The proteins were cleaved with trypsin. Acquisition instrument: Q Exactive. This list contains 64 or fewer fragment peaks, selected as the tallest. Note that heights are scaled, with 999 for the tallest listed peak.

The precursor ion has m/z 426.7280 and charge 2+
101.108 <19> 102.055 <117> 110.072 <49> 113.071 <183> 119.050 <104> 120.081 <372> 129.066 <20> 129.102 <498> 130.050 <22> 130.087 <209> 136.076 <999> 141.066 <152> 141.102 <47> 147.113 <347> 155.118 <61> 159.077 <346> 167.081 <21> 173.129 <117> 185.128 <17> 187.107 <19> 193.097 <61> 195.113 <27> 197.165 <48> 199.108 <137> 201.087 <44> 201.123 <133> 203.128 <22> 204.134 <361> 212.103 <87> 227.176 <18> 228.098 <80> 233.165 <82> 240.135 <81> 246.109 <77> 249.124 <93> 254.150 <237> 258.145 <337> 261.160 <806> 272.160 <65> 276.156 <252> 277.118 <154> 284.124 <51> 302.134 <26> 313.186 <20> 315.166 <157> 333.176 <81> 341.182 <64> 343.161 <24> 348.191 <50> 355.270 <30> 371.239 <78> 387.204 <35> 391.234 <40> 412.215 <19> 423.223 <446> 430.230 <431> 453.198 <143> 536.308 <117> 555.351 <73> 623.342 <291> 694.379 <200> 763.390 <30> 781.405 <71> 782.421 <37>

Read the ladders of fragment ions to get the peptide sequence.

Converting the precursor at m/z 426.7280 (2+) to neutral mass gives 851.441 Da.

With water plus a proton (19.018) as the starting point, the y ladder from the C-terminus reads:
y1 147.113: +128.095 = K
y2 276.156: +129.043 = E
y3 423.223: +147.067 = F
y4 536.308: +113.085 = L/I
y5 623.342: +87.034 = S
y6 694.379: +71.037 = A
y7 781.405: +87.026 = S
Step from the last y ion to MH+: 71.04 = A

b ions read from the N-terminal end; the starting point is a proton (1.007):
b2 159.077: +158.070 = tentatively A + S, or G + T, order unknown
b? 430.230: +271.153 = an unassigned stretch
Whole peptide (MH+, less water) minus the last b ion: 404.21 = an unassigned stretch

Matched peptide: ASASLFEK. Calculated mass: 851.439 Da. These steps cannot tell L from I.

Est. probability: 99%
Assigned peaks: 147.113 y1; 276.156 y2; 423.223 y3; 536.308 y4; 623.342 y5; 694.379 y6; 781.405 y7; 159.077 b2; 430.230 b5; 129.102 y1-H2O; 130.087 y1-NH3; 258.145 y2-H2O; 763.390 y7-H2O; 141.066 b2-H2O; 212.103 b3-H2O; 412.215 b5-H2O; 228.098 int. SAS-H2O; 246.109 int. SAS; 254.150 int. ASL-H2O; 272.160 int. ASL; 348.191 int. SLF; 101.108 Imm-K; 102.055 Imm-E; 120.081 Imm-F